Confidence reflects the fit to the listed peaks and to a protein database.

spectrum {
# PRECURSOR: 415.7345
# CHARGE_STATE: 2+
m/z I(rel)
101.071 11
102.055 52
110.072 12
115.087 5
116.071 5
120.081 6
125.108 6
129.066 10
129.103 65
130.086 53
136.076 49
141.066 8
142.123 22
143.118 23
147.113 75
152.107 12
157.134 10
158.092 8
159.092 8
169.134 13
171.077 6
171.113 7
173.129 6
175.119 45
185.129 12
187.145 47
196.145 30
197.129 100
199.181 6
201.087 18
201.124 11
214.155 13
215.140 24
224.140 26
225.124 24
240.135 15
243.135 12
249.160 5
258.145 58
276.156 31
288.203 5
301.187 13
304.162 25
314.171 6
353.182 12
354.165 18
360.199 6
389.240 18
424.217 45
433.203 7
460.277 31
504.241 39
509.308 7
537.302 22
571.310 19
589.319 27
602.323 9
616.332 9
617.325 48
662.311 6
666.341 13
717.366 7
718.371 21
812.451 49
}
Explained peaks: 147.11 [y1] | 276.16 [y2] | 389.24 [y3] | 460.28 [y4] | 589.32 [y5] | 129.10 [y1-H2O] | 130.09 [y1-NH3] | 258.15 [y2-H2O] | 571.31 [y5-H2O] | 224.14 [b2-H2O] | 225.12 [b2-NH3] | 353.18 [b3-H2O] | 354.17 [b3-NH3] | 424.22 [b4-H2O] | 537.30 [b5-H2O] | 666.34 [b6-H2O] | 101.07 [a1] | 214.16 [a2] | 314.17 [internal-LEA] | 102.06 [Imm-E]
What it could be:
1. QLEALEK [98%]
Modified residues: none
Formula: C36H63N9O13
Precursor mass error: -0.1 ppm
Stretches of unproven order: Q1-L2

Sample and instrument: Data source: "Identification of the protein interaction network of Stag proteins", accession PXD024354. Taxon: Homo sapiens. The study maps chromatin-bound STAG1 (SA1) interaction partners in HCT116 cells with and without acute auxin-induced RAD21 (cohesin) degradation. SA1 immunoprecipitations from untreated, auxin-treated, control siRNA and SA1 siRNA cells, plus IgG mock pulldowns, were compared by label-free quantification in three biological replicates. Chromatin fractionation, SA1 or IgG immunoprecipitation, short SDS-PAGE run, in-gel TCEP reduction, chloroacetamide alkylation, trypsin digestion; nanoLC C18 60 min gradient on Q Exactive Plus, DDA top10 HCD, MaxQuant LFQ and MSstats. Digestion of the proteins employed trypsin. Peaks come from MaxQuant's processed lists, in which most multiply charged fragments are given as 1+.